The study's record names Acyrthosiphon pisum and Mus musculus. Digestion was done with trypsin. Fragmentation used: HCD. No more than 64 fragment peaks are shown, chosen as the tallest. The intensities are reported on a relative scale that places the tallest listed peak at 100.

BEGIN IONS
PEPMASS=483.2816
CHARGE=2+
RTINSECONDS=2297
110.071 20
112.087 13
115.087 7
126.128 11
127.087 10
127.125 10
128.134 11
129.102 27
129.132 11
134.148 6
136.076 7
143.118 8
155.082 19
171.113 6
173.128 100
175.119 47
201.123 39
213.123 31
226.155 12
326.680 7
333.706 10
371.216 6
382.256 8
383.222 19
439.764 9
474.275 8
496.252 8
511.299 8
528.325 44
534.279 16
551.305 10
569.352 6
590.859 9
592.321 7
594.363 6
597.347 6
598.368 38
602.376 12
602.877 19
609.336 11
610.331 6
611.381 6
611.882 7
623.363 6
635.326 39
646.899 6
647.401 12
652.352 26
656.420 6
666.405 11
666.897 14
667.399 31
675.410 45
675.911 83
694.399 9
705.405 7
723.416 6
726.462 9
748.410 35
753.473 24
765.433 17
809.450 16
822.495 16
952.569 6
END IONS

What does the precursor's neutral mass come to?
It comes to 964.549 Da, via (m/z − 1.00728) × 2.

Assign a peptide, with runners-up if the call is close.
SLLTYGRR, 0.98

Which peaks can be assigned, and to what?
112.087 Imm-R-NH3; 136.076 Imm-Y; 173.128 a2; 175.119 y1; 201.123 b2; 326.680 y5(2+); 371.216 y3-NH3; 383.222 y6(2+); 439.764 y7(2+); 474.275 parent-H2O(2+); 534.279 y4-NH3; 551.305 y4; 635.326 y5-NH3; 652.352 y5; 748.410 y6-NH3; 765.433 y6